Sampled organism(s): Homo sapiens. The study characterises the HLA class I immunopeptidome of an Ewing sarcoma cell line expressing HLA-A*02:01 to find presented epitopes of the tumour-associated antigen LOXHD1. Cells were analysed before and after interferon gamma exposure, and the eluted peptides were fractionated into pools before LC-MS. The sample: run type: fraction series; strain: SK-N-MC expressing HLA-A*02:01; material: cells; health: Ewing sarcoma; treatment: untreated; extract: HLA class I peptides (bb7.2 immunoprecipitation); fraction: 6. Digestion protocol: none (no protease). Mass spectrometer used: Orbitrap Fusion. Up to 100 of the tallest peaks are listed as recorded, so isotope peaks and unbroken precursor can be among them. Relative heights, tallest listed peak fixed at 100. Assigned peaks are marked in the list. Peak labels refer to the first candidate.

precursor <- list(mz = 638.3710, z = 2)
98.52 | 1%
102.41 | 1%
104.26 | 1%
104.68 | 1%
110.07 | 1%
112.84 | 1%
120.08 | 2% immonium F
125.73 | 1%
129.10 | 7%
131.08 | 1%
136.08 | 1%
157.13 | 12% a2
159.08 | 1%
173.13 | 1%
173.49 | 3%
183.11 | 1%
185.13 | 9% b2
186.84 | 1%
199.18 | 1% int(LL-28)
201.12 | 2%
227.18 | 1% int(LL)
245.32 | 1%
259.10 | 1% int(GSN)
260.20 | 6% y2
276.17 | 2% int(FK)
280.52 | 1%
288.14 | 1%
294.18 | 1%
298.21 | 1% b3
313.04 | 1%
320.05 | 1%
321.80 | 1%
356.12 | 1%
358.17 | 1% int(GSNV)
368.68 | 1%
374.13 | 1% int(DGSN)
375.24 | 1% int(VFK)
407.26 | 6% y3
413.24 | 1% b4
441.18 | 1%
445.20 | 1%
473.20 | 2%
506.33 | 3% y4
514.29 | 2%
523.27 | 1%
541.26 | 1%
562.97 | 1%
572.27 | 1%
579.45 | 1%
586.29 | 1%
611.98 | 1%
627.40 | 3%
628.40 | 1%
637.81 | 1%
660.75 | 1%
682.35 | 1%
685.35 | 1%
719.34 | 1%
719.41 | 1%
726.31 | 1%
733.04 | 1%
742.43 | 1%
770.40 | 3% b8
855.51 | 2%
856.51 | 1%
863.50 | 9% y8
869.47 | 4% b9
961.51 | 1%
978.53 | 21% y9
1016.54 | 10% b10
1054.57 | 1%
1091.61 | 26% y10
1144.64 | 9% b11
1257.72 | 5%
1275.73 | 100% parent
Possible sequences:
#1 ALLDGSNVVFKL (almost certain, 99%)
Modifications: none
Formula: C59H98N14O17
Calculated mass: 1274.7234 Da
Backbone bonds with an ion: 7 of 11
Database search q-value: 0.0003
Protein's organism: Homo sapiens